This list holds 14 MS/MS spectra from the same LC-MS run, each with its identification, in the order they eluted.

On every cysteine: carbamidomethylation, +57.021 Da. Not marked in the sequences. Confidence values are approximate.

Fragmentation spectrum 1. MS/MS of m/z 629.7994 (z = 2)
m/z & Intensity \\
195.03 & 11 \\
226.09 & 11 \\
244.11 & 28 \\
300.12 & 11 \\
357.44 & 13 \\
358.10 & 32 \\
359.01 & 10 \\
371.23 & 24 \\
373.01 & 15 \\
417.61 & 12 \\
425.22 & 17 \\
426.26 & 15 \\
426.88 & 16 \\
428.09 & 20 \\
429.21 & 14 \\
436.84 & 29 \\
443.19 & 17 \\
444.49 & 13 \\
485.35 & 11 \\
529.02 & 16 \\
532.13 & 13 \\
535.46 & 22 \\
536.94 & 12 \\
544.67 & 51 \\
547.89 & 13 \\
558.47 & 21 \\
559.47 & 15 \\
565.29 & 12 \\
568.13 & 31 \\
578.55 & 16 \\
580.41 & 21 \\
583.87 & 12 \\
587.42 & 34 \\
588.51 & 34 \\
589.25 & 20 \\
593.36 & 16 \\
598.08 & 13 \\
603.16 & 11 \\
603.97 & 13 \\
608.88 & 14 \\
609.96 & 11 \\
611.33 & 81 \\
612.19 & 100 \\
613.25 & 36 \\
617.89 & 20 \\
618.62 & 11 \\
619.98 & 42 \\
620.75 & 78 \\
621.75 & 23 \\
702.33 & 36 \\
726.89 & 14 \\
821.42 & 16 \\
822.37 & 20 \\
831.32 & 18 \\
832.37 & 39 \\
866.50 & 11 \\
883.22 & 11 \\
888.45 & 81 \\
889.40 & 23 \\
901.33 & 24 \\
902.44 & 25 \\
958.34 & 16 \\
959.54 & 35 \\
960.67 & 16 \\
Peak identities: b3 300.12; y4 358.10; y4 13C 359.01; b4 371.23; b5 428.09; y12^2 544.67; y7 587.42; p-18^2 620.75; y8 702.33; y9 831.32; y10 888.45; y10 13C 889.40; b10 901.33; b11 958.34; y11 959.54; y11 13C 960.67
Best hit: AVEAGEDSAAGPGK
Confidence in the match: almost certain, 99%
Runners-up: none
PTMs: none
Order not fixed by the main ion series: A1-V2, S8-A10, P12-K14

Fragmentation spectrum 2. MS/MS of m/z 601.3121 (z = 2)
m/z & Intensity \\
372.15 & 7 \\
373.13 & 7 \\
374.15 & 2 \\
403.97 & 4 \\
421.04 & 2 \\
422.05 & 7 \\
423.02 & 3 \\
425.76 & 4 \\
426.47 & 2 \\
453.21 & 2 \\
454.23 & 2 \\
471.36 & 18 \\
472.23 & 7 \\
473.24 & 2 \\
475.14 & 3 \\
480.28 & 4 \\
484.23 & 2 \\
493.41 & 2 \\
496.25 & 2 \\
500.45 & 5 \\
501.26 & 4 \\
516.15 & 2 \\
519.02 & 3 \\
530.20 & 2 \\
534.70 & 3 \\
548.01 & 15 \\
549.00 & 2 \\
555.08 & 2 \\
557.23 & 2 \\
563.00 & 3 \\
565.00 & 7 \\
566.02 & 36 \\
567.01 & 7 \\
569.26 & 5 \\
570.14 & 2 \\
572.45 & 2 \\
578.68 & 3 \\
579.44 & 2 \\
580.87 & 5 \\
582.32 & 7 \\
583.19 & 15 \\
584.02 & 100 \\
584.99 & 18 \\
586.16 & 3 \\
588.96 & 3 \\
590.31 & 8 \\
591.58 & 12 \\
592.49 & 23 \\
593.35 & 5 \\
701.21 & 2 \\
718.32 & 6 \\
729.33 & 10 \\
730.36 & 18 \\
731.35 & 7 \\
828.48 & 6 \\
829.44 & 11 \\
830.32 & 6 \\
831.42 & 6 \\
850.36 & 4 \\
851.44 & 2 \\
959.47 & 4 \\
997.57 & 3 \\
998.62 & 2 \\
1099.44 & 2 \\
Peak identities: y8-18^2 471.36; y4 475.14; y5 590.31; p-18^2 592.49; y6 718.32; b7 828.48; y7 831.42; y8 959.47
Best hit: IEQLQDTAQR
Confidence in the match: highly likely, 90%
Runners-up: none
PTMs: none
Order not fixed by the main ion series: I1-E2, A8-R10

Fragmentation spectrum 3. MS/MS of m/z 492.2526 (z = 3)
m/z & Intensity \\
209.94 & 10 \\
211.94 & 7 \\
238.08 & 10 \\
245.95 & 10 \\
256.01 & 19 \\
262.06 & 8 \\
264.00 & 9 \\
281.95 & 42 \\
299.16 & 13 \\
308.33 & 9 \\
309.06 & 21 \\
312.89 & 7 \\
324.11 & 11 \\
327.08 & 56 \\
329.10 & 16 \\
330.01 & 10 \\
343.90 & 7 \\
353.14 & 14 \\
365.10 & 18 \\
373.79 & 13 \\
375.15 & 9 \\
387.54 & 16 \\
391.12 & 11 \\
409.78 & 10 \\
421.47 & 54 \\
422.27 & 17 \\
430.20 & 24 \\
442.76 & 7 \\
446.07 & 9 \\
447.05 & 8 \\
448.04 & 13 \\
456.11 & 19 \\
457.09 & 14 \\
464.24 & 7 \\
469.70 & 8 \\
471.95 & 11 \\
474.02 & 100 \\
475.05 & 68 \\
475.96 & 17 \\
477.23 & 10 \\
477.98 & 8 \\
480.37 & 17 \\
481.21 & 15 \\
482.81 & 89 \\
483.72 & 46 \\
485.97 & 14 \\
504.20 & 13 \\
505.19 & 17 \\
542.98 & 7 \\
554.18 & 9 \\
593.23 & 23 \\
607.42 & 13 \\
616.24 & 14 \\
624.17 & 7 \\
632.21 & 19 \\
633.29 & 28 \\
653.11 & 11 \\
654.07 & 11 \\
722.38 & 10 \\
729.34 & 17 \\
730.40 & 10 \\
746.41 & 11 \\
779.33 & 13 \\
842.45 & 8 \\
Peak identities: y2 262.06; a3 329.10; y6^2 373.79; y3 391.12; b7^2 or y7-18^2 421.47; y7^2 430.20; b8^2 485.97; y4 505.19; b9^2 542.98; b10^2 607.42; b5 616.24; y10^2 624.17; y5 633.29; b6 729.34; b6 13C 730.40; y6 746.41; b7 842.45
Best hit: RAEQMLIQNESR
Confidence in the match: almost certain, 99%
Runners-up: none
PTMs: none
Order not fixed by the main ion series: R1-A2, E3-M5, S11-R12

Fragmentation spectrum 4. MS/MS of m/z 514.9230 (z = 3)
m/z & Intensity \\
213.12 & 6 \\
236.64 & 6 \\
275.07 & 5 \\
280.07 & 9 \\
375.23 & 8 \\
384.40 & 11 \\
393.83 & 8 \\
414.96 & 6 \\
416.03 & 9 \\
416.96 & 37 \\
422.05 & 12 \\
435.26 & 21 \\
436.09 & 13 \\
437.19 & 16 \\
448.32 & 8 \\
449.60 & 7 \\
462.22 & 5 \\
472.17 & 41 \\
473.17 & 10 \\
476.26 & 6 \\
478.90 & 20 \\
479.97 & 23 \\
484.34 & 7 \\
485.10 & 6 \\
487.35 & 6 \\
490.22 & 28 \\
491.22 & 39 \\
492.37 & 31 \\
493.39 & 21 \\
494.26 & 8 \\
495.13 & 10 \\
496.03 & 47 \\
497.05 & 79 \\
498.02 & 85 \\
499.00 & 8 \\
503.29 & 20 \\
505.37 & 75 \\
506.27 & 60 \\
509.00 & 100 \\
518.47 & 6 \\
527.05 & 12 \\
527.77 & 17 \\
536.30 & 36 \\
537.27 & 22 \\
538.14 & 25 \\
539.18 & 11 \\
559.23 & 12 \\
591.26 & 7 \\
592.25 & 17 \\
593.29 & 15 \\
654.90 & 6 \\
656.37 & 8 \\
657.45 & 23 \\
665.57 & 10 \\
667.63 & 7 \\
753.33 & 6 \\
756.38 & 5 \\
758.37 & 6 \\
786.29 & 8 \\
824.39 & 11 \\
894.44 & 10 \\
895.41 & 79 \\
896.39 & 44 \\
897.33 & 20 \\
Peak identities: b2 213.12; y4^2 236.64; y3 375.23; y7^2 393.83; y4 472.17; y4 13C 473.17; p-18^3 509.00; b9^2 536.30; y5 559.23; y7 786.29
Best hit: VLYHEDLNSPEAR
Confidence in the match: highly likely, 95%
Runners-up: none
PTMs: none
Order not fixed by the main ion series: V1-L2, Y3-D6, L7-N8, E11-R13

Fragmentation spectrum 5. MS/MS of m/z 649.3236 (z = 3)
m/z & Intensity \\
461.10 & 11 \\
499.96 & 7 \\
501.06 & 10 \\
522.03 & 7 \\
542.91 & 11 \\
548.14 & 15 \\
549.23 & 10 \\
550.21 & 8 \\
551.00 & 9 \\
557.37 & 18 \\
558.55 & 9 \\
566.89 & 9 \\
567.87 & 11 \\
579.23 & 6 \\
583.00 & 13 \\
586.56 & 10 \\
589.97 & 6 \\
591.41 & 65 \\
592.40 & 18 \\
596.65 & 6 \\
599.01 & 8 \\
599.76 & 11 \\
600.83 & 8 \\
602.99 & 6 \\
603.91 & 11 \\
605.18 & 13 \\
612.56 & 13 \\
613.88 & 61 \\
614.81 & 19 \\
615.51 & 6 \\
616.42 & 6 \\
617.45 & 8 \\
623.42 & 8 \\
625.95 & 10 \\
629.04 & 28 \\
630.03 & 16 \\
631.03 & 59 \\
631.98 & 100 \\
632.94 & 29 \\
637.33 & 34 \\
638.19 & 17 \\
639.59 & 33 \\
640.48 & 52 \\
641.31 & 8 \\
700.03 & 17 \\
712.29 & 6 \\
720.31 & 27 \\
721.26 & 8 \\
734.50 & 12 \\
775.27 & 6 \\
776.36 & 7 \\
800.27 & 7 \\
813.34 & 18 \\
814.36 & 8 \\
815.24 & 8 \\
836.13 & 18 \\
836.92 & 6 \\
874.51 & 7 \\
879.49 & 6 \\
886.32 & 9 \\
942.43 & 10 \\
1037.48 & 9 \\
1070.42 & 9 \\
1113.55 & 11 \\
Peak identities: y4 461.10; y5 548.14; b12^2 613.88; y12^2 631.03; b13-18^2 640.48; b14^2 700.03; y7 720.31; y7 13C 721.26; b15-18^2 734.50; b16^2 800.27; b8 815.24; b17^2 or y16-18^2 836.13; y17-18^2 879.49; b18^2 886.32; b11 or y11-18 1113.55
Best hit: VASNQGEELGQIATSNATR
Confidence in the match: highly likely, 90%
Runners-up: none
PTMs: none
Order not fixed by the main ion series: V1-E7, L9-I12, A13-T14, A17-T18

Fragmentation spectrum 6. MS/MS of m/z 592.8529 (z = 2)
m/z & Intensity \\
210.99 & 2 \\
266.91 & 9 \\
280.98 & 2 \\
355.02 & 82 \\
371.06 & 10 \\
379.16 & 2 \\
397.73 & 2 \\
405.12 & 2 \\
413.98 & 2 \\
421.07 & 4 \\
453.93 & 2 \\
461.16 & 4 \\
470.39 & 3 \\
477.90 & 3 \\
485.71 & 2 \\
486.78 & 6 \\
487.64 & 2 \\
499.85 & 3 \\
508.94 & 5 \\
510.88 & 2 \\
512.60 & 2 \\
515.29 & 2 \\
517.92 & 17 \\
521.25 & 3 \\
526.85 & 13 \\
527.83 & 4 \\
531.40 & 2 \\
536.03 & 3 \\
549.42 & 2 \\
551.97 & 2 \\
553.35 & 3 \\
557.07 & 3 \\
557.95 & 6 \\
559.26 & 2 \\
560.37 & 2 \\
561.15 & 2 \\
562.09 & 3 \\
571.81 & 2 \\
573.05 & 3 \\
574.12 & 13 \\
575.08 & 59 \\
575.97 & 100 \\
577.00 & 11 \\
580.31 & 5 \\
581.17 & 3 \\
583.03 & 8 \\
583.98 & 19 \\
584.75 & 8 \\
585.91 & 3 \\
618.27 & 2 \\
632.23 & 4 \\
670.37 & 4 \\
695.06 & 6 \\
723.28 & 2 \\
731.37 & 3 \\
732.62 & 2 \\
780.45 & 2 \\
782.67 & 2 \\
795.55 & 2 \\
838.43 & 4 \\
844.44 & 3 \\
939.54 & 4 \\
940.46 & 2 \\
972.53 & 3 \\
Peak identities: y9^2 486.78; y5 517.92; b5 553.35; p-18^2 583.98; y6 632.23; y7 731.37; y8 844.44; y9 972.53
Best hit: IVQLVNLGNSK
Confidence in the match: highly likely, 90%
Runners-up: none
PTMs: none
Order not fixed by the main ion series: I1-V2, L7-K11

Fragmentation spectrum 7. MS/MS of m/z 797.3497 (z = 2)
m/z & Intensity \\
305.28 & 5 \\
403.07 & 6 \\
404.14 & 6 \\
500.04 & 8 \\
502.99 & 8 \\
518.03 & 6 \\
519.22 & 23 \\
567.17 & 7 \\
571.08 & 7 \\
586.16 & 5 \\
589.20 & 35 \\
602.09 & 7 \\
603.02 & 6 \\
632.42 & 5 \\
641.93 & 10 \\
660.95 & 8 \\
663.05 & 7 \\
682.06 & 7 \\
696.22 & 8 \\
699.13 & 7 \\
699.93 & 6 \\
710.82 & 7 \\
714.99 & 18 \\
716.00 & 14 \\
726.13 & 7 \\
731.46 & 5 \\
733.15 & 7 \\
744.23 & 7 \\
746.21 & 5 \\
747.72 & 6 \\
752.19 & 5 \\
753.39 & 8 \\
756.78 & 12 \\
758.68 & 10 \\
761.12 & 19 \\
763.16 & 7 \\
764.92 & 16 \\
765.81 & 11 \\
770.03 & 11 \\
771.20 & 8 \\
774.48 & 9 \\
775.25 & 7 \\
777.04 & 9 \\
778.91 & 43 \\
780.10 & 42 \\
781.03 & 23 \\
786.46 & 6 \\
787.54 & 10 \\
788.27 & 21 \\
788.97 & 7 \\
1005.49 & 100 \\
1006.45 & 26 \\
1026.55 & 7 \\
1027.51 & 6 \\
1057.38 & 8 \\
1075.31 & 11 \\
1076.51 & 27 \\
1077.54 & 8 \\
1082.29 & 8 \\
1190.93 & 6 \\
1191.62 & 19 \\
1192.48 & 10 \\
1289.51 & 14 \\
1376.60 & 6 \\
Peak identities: y3 305.28; b4 403.07; b5-18 500.04; b5 518.03; y5 519.22; b6 589.20; y6 632.42; y12^2 660.95; y13^2 696.22; p-18^2 788.27; y9 1005.49; y9 13C 1006.45; b10-18 1057.38; b10 1075.31; y10 1076.51; y10 13C 1077.54; y11 1191.62; y11 13C 1192.48; b12 1289.51; b13 1376.60
Best hit: SDAEDAPM[+15.9949]EIDVSAK
Confidence in the match: almost certain, 99%
Runners-up: none
PTMs: oxidation on M8
Order not fixed by the main ion series: S1-D2, P7-E9, D11-V12, A14-K15

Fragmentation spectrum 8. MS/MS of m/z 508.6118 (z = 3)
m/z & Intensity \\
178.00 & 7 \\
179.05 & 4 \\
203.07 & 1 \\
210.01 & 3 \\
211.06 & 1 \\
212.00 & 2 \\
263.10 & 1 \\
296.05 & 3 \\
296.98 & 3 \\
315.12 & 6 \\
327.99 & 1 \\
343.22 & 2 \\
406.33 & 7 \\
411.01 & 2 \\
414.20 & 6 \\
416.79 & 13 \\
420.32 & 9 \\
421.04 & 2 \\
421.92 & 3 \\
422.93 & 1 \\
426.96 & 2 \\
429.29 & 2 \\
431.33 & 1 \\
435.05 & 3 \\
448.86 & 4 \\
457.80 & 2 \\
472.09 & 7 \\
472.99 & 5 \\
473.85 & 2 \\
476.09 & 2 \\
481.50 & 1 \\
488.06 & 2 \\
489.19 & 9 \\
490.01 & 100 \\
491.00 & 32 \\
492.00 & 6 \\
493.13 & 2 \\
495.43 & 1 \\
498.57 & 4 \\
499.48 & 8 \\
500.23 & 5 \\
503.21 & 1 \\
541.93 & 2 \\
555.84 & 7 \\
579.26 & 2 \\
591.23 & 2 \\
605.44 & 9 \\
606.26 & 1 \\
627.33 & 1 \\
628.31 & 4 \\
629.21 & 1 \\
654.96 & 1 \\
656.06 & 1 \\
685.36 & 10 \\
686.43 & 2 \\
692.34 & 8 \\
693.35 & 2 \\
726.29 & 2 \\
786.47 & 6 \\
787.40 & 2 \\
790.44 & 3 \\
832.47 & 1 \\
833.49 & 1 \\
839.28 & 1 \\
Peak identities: y3 315.12; y4 414.20; y8^2 416.79; b8^2 420.32; b9^2 448.86; b11^2 555.84; b6 579.26; b12^2 605.44; y6 628.31; y6 13C 629.21; y7 685.36; y7 13C 686.43; b7 692.34; b7 13C 693.35
Best hit: LAHDAALFGDVVPAK
Confidence in the match: highly likely, 90%
Runners-up: none
PTMs: none
Order not fixed by the main ion series: L1-A6, D10-V11, P13-K15

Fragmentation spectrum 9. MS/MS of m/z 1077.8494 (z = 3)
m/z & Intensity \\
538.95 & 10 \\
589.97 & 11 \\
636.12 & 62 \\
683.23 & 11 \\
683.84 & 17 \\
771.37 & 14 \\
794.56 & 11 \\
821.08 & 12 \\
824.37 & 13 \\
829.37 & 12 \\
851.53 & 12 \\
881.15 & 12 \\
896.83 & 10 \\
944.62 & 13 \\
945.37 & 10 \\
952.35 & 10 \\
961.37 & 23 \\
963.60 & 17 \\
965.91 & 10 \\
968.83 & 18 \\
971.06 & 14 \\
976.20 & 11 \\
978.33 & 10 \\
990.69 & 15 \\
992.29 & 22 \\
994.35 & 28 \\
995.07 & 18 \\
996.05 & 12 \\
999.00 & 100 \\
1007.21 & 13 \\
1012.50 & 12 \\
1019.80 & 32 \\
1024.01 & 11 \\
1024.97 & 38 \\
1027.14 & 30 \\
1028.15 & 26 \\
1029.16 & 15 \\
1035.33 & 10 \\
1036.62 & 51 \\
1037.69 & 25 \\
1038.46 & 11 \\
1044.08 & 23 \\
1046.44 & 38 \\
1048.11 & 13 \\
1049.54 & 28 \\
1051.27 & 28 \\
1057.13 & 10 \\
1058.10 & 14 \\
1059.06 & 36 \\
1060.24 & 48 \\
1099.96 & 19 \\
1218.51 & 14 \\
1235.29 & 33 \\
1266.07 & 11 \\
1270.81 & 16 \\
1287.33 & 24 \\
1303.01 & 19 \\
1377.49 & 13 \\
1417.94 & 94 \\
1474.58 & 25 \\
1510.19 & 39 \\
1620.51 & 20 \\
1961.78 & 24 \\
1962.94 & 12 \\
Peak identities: y11^2 538.95; y13^2 636.12; y16^2 771.37; y17^2 829.37; y20^2 999.00; b9 1035.33; b11-17 1218.51; b11 1235.29; y13 1270.81; y25^2 1303.01; y27^2 1417.94; y28^2 1474.58; y29^2 1510.19; b18 1961.78; b18 13C 1962.94
Best hit: NVAIDDDEYSLPQDDEAAPPPAAAAEKPPPK
Confidence in the match: highly likely, 90%
Runners-up: none
PTMs: none
Order not fixed by the main ion series: N1-V2, D7-Y9, S10-L11, P12-D14, E16-A18, P21-K31

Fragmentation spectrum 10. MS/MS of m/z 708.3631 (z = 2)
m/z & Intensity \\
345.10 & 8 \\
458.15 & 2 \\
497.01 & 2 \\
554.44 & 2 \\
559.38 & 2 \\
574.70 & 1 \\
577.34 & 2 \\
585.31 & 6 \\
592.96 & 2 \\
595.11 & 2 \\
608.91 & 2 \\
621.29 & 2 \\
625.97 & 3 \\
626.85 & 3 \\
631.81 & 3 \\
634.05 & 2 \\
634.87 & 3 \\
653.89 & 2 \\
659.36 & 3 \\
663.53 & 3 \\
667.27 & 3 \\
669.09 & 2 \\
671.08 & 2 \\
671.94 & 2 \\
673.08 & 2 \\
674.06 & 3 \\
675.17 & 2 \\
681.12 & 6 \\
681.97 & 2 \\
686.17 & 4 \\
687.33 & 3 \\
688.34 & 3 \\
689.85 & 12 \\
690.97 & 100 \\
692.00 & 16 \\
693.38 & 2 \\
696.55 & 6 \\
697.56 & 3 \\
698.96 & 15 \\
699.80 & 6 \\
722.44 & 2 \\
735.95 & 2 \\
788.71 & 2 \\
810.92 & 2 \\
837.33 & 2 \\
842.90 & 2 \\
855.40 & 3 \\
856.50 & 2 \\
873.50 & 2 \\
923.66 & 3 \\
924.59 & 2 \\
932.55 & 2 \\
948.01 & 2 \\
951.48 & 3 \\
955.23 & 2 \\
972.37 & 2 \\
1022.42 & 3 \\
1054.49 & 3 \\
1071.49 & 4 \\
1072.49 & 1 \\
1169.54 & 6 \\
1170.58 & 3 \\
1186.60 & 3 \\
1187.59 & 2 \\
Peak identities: y3 345.10; y10^2 585.31; p-18^2 698.96; y6 722.44; y7 837.33; y8 951.48; y9 1022.42; b9-17 1054.49; b9 1071.49; b9 13C 1072.49; y10 1169.54; y10 13C 1170.58
Best hit: VFFANDTYLPTK
Confidence in the match: highly likely, 90%
Runners-up: none
PTMs: none
Order not fixed by the main ion series: V1-F2, T7-L9, P10-K12

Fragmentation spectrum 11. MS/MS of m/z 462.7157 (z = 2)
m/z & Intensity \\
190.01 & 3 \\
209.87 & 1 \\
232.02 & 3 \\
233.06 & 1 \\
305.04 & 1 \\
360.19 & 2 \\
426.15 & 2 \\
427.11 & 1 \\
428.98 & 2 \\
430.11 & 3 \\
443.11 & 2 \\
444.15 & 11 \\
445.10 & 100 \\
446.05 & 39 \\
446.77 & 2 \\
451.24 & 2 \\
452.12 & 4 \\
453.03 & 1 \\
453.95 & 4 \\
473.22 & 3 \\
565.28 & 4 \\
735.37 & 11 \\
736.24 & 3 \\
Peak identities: b1 190.01; y2 232.02; b2 305.04; y3 360.19; b3 452.12; b3 13C 453.03; y4 473.22; b4 565.28; y6 735.37; y6 13C 736.24
Best hit: [+42.0106]-M[+15.9949]DFLQGR
Confidence in the match: highly likely, 90%
Runners-up: none
PTMs: acetylation on the N-terminus and oxidation on M1
Order not fixed by the main ion series: G6-R7

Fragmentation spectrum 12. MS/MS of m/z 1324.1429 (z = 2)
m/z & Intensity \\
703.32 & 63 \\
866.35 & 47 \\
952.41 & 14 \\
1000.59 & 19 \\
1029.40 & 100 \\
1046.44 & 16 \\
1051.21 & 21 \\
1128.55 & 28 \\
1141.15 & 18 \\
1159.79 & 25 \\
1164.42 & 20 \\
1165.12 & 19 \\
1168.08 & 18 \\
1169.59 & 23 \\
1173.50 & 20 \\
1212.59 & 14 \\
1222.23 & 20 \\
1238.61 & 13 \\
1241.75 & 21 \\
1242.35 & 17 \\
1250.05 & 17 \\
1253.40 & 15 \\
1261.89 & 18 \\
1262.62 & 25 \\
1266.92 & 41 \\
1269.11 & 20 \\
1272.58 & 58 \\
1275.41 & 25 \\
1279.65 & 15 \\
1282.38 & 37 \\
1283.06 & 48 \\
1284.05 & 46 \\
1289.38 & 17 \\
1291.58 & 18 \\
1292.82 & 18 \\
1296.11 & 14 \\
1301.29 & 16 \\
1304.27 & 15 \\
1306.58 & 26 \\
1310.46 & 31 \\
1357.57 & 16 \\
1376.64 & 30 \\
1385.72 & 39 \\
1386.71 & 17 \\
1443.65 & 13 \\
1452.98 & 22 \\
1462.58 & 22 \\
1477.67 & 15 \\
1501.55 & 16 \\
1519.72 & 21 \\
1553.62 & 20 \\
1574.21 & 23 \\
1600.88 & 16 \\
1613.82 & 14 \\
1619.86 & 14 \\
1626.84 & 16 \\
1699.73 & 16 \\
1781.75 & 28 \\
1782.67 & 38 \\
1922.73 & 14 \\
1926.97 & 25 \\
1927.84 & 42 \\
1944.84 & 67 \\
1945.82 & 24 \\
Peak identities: y7 703.32; y8 866.35; y9 1029.40; y10 1128.55; b12 1262.62; y12 1272.58; y13 1385.72; y13 13C 1386.71; b15 1519.72; b16-18 1600.88; y16 1699.73; b17 1781.75; b17 13C 1782.67; b18-18 1926.97; b18 1944.84; b18 13C 1945.82
Best hit: IVVEGTDSFSNIIGSVYYPDGDTAK
Confidence in the match: highly likely, 90%
Runners-up: none
PTMs: none
Order not fixed by the main ion series: I1-F9, S10-I12, G14-S15, P19-K25

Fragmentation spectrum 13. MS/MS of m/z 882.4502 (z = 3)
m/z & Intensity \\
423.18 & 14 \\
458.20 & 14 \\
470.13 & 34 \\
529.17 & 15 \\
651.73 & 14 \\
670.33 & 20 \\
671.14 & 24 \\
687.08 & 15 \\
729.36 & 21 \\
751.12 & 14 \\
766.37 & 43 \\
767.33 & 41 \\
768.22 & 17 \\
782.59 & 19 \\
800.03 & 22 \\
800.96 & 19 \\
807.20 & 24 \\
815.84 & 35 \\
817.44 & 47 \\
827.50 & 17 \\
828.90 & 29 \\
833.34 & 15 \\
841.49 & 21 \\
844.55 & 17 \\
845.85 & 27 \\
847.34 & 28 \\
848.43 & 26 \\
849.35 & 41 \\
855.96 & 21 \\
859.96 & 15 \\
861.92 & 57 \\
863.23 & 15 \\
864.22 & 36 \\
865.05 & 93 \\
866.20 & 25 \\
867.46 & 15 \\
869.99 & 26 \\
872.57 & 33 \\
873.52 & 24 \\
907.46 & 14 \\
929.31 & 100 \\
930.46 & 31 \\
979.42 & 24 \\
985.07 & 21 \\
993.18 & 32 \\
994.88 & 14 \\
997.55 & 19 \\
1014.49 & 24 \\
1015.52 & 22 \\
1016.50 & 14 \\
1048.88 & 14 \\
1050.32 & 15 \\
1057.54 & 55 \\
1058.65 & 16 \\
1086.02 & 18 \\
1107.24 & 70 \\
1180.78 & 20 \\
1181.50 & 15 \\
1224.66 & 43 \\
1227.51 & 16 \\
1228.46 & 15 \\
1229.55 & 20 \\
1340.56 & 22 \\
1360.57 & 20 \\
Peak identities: y4 470.13; y6 729.36; y15^2 815.84; y16^2 872.57; y17^2 929.31; y18^2 993.18; b9-18 or y9-17 997.55; y9 1014.49; y19^2 1057.54; y20^2 1107.24; y21^2 1180.78
Best hit: TPSFVEQLIETESGLGEVMKPPEK
Confidence in the match: almost certain, 99%
Runners-up: none
PTMs: none
Order not fixed by the main ion series: T1-S3, E10-L15, G16-V18, M19-K20, P21-K24

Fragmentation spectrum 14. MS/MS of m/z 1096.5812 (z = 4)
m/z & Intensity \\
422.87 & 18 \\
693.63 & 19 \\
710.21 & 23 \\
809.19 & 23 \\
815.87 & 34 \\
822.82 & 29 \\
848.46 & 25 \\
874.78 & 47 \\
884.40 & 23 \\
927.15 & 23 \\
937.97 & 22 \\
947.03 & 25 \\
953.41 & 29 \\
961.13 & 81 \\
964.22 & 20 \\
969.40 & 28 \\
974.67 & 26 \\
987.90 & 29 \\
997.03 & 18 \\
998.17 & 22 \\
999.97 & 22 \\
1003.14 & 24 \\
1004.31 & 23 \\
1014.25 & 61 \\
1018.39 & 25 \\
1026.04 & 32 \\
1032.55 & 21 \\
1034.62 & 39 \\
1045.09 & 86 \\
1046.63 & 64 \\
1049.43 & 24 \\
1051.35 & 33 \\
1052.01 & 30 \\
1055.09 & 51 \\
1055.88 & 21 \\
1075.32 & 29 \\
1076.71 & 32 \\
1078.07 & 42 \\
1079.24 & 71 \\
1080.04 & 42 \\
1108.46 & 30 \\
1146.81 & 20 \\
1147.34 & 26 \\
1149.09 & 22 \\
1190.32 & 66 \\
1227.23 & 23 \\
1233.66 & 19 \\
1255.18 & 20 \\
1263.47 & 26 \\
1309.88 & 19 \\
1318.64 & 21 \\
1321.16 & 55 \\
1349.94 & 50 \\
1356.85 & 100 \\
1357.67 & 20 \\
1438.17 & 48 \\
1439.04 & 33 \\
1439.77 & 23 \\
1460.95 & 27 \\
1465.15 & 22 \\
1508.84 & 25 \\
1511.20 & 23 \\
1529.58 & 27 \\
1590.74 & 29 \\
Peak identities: y6 710.21; y17^2 874.78; y20^2 987.90; b17^2 1003.14; y29^3 1026.04; y22^2 1108.46; y23^2 1190.32; y12-17 1233.66; y24^2 1263.47; b23-18^2 1309.88; b23^2 1318.64; y25^2 1321.16; y13 1349.94; y26^2 1356.85; y27^2 1438.17; b13 1508.84
Best hit: LLEPIKEQFPILSYADFYQLAGVVAVEVTGGPEVPFHPGR
Confidence in the match: highly likely, 90%
Runners-up: none
PTMs: none
Order not fixed by the main ion series: L1-I11, L12-S13, Q19-L20, A21-V23, V24-E27, V28-V34, P35-R40

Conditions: The digest was prepared with trypsin. The fragmentation method was CID. Low-resolution MS/MS; allow 0.5 m/z on fragment masses.